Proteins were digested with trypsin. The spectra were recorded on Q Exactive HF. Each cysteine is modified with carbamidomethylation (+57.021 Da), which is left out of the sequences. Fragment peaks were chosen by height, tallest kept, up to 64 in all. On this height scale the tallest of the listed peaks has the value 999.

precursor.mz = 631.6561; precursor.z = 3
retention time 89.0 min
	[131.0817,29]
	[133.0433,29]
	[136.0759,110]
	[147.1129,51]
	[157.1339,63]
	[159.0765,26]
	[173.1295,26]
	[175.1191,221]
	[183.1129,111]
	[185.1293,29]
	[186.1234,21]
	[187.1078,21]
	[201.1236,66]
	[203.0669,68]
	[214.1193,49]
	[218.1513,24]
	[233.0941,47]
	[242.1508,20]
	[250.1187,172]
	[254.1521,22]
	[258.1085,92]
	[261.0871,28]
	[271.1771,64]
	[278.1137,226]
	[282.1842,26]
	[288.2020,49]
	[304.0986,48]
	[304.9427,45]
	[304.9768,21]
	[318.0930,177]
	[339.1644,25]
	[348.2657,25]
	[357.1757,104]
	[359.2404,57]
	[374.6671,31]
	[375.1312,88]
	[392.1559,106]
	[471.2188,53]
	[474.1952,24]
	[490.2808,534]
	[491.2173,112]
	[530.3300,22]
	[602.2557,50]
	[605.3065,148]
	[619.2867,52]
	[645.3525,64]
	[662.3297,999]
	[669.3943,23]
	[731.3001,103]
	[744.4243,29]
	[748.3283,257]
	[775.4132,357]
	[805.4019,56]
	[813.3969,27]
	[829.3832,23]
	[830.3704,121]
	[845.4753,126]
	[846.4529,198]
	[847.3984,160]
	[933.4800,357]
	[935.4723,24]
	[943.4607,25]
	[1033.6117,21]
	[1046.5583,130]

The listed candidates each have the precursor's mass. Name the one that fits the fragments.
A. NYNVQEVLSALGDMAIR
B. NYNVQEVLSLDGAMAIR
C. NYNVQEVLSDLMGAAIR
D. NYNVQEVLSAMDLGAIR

Answer: A
Count the b and y ions that match: 16 for A, 13 for B, 12 for C and 13 for D.

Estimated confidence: 99%
Peak annotations:
662.3297  y6
490.2808  y4
933.4800  y9
775.4132  y7
748.3283  b6
278.1137  b2
175.1191  y1
846.4529  y8
250.1187  a2
847.3984  b7
605.3065  y5
1046.5583  y10
830.3704  b7-NH3
491.2173  b4
183.1129  int LS-H2O
136.0759  immonium Y
392.1559  b3
357.1757  int VQE
731.3001  b6-NH3
258.1085  int QE
375.1312  b3-NH3
201.1236  int LS
271.1771  y2-NH3
157.1339  int AL-CO
359.2404  y3
471.2188  int NVQE
619.2867  b5
602.2557  b5-NH3
288.2020  y2
214.1193  int NV
304.0986  int GDM
185.1293  int AL
131.0817  int SA-CO
261.0871  b2-NH3
173.1295  int LS-CO
159.0765  int SA
943.4607  b8-NH3
339.1644  int VQE-H2O
474.1952  b4-NH3
829.3832  b7-H2O
186.1234  int NV-CO
242.1508  int ALG